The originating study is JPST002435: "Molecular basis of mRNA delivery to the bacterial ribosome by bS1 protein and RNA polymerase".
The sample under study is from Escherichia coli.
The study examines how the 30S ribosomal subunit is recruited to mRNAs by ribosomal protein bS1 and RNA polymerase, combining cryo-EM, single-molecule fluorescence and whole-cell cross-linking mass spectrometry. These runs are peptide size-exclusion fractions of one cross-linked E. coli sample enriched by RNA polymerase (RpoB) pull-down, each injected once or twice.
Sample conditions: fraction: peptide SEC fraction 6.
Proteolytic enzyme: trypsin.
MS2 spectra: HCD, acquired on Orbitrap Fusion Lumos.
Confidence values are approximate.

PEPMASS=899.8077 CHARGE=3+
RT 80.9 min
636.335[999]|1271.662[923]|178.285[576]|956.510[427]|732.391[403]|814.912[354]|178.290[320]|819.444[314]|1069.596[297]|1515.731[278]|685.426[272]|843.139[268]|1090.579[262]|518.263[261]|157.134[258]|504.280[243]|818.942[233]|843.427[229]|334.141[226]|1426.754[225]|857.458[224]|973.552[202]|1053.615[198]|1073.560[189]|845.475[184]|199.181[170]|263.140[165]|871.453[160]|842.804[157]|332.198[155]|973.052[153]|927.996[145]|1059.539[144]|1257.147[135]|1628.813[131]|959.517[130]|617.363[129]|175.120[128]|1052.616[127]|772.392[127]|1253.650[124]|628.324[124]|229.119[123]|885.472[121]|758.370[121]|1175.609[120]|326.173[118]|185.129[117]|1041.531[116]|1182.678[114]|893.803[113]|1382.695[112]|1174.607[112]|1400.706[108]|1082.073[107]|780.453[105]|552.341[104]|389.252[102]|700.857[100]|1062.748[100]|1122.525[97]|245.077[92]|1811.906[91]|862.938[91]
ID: ALFADPDILLLDEPTNNLDIDTIR
Match confidence: 0.99
Modifications: none
Formula: C120H193N29O41
Monoisotopic mass: 2696.3909 Da
Explained intensity: 67%
Bond coverage: 18 of 23
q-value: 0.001
From protein: Probable ATP-binding protein YbiT (ybiT, P0A9U5)
Position in protein: 169-192
Organism: Escherichia coli
Termini: one end was not made by the enzyme
Order not shown by the fragments: A1-L2, A4-D5, P6-I8, T22-I23
Identified fragments: 157.134 a2; 175.120 y1; 185.129 b2; 229.119 DI internal; 245.077 DE internal; 326.173 PDI internal; 332.198 b3; 334.141 FAD internal; 389.252 y3; 504.280 y4; 518.263 b5; 552.341 PDILL internal; 617.363 y5; 636.335 y11++; 700.857 y12++; 732.391 y6; 758.370 y13++; 814.912 y14++; 843.427 b8; 845.475 y7; 862.938 y15-NH3++; 871.453 y15++; 893.803 precursor-H2O+++; 927.996 y16++; 956.510 b9; 959.517 y8; 1069.596 b10; 1073.560 y9; 1082.073 y19-NH3++; 1090.579 y19++; 1174.607 y10; 1175.609 y10 M+1; 1182.678 b11; 1253.650 y11-H2O; 1257.147 y22++; 1271.662 y11; 1382.695 y12-H2O; 1400.706 y12; 1426.754 b13; 1515.731 y13; 1628.813 y14